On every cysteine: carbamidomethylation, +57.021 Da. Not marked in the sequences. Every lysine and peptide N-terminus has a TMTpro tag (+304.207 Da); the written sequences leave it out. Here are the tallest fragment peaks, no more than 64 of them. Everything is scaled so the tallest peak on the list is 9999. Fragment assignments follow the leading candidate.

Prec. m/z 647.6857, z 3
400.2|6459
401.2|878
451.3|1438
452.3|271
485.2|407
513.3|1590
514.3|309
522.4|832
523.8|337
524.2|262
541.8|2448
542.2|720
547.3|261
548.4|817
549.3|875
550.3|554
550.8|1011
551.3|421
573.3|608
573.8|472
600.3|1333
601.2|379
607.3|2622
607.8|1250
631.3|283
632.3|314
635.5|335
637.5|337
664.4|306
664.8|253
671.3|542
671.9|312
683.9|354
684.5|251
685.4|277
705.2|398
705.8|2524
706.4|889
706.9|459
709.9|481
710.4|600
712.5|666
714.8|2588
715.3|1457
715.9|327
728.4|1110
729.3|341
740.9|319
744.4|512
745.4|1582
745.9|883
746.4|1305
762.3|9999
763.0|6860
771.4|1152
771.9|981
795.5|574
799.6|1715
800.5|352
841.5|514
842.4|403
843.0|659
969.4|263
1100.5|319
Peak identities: 400.2 y3, 513.3 y4, 600.3 y5, 728.4 y6, 841.5 y7, 709.9 y12++, 1100.5 b7, 550.8 b7++, 607.3 b8++, 714.8 b10++, 771.4 b11++, 541.8 b7-H2O++, 705.8 b10-H2O++, 762.3 b11-H2O++, 401.2 y3 isotope, 514.3 y4 isotope, 601.2 y5 isotope, 729.3 y6 isotope
Match: MSDVYSILQSIPQR
ID confidence: highly likely, 90%
Modified residues: only the fixed ones; Precursor error: -0.5 ppm; Explained intensity: 51%; Bond coverage: 6 of 13; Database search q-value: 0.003; Observed mass: 1940.035 Da; Residues whose order the peaks leave open: M1-S2, D3-I7, P12-R14

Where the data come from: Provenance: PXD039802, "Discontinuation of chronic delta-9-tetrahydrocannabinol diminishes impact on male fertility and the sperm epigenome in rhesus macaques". The sample under study is from Macaca mulatta. The sample: run type: fraction series; material: seminal fluid; mixed conditions: pre-THC, moderate THC, heavy THC and post-discontinuation samples plus pooled reference. Protein digestion was performed with trypsin. The mass spectrometer was Orbitrap Fusion. Expect fragment mass errors of up to 0.5 m/z.